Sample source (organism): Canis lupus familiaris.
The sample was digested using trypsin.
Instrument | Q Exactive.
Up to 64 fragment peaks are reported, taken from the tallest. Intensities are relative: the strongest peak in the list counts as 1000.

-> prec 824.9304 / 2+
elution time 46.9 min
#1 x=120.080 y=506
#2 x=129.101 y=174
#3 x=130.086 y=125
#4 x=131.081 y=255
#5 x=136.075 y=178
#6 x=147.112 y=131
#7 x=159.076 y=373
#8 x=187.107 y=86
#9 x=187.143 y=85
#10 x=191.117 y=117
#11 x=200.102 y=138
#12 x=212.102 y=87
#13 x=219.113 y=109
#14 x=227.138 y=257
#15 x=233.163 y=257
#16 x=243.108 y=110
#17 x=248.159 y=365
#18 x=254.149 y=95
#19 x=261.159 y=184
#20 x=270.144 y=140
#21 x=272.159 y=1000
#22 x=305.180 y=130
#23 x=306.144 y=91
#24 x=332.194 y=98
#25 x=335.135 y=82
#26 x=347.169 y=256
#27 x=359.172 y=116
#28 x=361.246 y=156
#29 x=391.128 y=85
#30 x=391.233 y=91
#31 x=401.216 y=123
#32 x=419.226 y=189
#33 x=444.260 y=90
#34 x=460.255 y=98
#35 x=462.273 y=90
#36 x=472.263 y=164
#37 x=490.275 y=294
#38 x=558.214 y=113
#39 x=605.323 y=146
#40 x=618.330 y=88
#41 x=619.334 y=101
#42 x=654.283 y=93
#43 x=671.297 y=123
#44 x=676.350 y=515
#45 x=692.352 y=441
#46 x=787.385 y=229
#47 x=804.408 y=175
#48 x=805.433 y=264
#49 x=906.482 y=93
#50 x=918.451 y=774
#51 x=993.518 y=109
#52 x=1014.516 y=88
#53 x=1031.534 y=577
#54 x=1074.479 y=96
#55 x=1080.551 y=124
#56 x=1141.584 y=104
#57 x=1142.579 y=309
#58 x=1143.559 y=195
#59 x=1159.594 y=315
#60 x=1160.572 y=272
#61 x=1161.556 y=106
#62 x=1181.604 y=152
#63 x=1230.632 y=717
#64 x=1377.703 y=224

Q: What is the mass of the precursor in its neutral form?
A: 1647.846 Da. Working: subtract the proton mass 1.00728 from the m/z, then multiply by 2.

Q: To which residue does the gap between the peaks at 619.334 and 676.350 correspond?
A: The gap amounts to 57.016; the matching residue is glycine (G) at residue mass 57.021.

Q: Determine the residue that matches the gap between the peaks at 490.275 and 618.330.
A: The match is glutamine (Q): gap 128.055, residue mass 128.059.

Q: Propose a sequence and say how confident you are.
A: {"SALFAQLNQGEEITK": "very strong"}

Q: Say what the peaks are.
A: y1+ = 147.112; y2+ = 248.159; y3+ = 361.246; y5+ = 619.334; y6+ = 676.350; y7+ = 804.408; y8+ = 918.451; y9+ = 1031.534; y11+ = 1230.632; y12+ = 1377.703; b2+ = 159.076; b3+ = 272.159; b4+ = 419.226; b5+ = 490.275; b6+ = 618.330; b11+ = 1159.594; y1-H2O+ = 129.101; y1-NH3+ = 130.086; y7-NH3+ = 787.385; y9-NH3+ = 1014.516; y10-NH3+ = 1142.579; b3-H2O+ = 254.149; b4-H2O+ = 401.216; b5-H2O+ = 472.263; a2+ = 131.081; a4+ = 391.233; a5+ = 462.273; int. FA-CO = 191.117; int. AQ = 200.102; int. FA = 219.113; int. LF-CO = 233.163; int. NQ = 243.108; int. LF = 261.159; int. ALF = 332.194; int. FAQ = 347.169; int. LFAQ = 460.255; imm. F = 120.080

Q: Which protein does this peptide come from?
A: Cyclase associated actin cytoskeleton regulatory protein 2 (A0A8C0T7E0), residues 301 to 315 (shared; other genes: 6).